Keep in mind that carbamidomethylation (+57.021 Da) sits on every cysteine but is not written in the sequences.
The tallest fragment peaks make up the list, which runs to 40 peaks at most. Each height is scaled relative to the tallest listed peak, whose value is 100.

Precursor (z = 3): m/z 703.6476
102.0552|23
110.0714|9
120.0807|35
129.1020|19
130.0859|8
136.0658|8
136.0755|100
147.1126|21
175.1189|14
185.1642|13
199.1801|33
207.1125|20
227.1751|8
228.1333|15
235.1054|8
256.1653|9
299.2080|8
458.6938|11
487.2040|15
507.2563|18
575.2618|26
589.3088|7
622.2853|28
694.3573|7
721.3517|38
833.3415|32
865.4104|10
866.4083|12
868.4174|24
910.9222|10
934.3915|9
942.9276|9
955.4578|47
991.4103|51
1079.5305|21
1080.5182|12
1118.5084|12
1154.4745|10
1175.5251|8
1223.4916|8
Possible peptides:
1) RMSAEEETGYSFVDCTVK - 99%
Modified residues: only the fixed ones | Elemental formula: C88H137N23O33S2 | Precursor mass error: +0.9 ppm | Backbone bonds with an ion: 10 of 17 | Taxon: Marchantia polymorpha | Neutral mass: 2107.921 Da | Stretches of unproven order: R1-E5, C15-V17
Peak identities: imm E at 102.06 | imm F at 120.08 | y1-H2O at 129.10 | y1-NH3 at 130.09 | b2-NH3^2 at 136.07 | imm Y at 136.08 | y1 at 147.11 | int SF-CO at 207.11 | int SF at 235.11 | b8-H2O^2 at 458.69 | b9-H2O^2 at 487.20 | y4 at 507.26 | b5 at 575.26 | y5 at 622.29 | y6 at 721.35 | b7 at 833.34 | y7 at 868.42 | b8 at 934.39 | y8 at 955.46 | b9 at 991.41 | y9 at 1118.51 | b10 at 1154.47 | y10 at 1175.53 | b11-H2O at 1223.49

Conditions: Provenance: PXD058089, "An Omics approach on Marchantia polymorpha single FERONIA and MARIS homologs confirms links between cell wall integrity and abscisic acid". The sample derives from Marchantia polymorpha. Sample conditions: run type: fraction series; material: thallus with rhizoids; pooled conditions: Tak-1, Tak-2, Mpfer-1, Mpmri-1; extract: strong cation exchange fractionation; fraction: SCX fraction 8. Peptides were generated by digestion with trypsin. Acquired on Q Exactive Plus with HCD.